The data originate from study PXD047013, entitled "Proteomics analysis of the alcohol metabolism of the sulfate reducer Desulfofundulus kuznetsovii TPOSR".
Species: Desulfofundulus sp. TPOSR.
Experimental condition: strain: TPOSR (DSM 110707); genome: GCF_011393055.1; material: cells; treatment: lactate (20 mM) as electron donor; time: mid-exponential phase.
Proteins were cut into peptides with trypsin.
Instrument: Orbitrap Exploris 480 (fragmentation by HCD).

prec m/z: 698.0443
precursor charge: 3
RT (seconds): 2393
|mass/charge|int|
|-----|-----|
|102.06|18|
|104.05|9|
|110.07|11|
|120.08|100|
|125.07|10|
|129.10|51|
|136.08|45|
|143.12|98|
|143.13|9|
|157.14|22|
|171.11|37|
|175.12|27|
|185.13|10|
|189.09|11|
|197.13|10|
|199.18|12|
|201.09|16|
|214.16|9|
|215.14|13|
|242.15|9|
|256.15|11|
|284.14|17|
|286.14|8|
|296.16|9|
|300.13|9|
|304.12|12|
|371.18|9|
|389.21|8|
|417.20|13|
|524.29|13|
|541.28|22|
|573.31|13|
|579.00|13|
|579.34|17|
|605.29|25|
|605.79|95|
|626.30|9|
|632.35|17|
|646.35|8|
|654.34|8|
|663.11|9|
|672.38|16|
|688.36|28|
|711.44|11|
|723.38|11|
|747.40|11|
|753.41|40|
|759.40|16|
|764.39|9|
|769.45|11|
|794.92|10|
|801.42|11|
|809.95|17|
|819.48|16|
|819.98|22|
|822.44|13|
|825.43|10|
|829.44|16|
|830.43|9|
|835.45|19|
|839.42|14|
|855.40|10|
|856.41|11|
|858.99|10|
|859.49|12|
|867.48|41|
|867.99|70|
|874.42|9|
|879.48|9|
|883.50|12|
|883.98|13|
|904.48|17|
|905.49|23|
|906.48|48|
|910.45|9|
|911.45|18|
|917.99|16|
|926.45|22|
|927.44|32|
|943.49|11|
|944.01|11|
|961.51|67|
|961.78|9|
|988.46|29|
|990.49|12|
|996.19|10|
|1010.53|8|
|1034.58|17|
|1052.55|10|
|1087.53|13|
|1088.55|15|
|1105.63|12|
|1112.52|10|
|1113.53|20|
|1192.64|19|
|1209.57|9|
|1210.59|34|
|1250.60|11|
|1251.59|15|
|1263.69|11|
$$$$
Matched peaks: 175.12 y1 +R, 573.31 y5, 672.38 y6 +V, 835.45 y7 +Y, 906.48 y8 +A, 1034.58 y9 +K, 1105.63 y10 +A, 1192.64 y11 +S, 1263.69 y12 +A, 632.35 y12^2+, 753.41 y14^2+ +LE, 809.95 y15^2+ +I, 917.99 y17^2+ +TD, 961.51 y18^2+ +S, 171.11 b2 +GI, 688.36 y13-NH3^2+, 143.12 a2, 304.12 internal STD, 417.20 internal ISTD, 102.06 imm E, 136.08 imm Y
Call: GISTDILEASAKAYVNAVNR
Assignment confidence: 0.99
PTMs: none
Formula: C90H150N26O31
Calculated monoisotopic mass: 2091.0960 Da
Precursor mass error: +7.2 ppm
Bond coverage: 13 of 19
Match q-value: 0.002
Source protein: 2-isopropylmalate synthase (leuA, A0A1M6E579)
Position in protein: 479-498
Neutral mass: 2091.111 Da
Residues the ladder does not order: G1-I2, T4-D5, L7-E8, N16-N19
Likely also present: QLAELADVYVNDAFGTAHR (3+), giving 242.15 b2, 541.28 y5, 759.40 y7, 874.42 y8, 988.46 y9, 1087.53 y10, 1250.60 y11